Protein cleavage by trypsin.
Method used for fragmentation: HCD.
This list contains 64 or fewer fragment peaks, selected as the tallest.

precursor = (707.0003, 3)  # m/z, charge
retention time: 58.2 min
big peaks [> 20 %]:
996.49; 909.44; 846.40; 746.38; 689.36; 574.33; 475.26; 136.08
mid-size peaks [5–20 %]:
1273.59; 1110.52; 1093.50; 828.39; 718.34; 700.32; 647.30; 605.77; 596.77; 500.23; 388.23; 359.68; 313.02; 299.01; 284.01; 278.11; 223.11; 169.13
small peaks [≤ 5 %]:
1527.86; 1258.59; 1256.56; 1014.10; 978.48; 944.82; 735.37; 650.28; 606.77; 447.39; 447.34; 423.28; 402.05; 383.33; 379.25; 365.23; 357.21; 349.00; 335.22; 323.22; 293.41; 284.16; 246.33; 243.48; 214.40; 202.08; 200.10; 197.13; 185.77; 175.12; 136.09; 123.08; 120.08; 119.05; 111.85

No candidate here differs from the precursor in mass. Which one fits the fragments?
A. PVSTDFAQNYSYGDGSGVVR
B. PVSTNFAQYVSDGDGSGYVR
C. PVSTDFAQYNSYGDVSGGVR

Selected: C, PVSTDFAQYNSYGDVSGGVR.

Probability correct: 99%
Fragment matches: 120.08 [immonium F] | 136.08 [immonium Y] | 169.13 [a2] | 175.12 [y1] | 197.13 [b2] | 200.10 [AQ internal] | 202.08 [NS internal] | 278.11 [YN internal] | 284.16 [b3] | 388.23 [y4] | 475.26 [y5] | 500.23 [b5] | 574.33 [y6] | 647.30 [b6] | 689.36 [y7] | 700.32 [b7-H2O] | 718.34 [b7] | 746.38 [y8] | 828.39 [b8-H2O] | 846.40 [b8] | 909.44 [y9] | 978.48 [y10-H2O] | 996.49 [y10] | 1093.50 [y11-NH3] | 1110.52 [y11] | 1256.56 [y12-NH3] | 1273.59 [y12]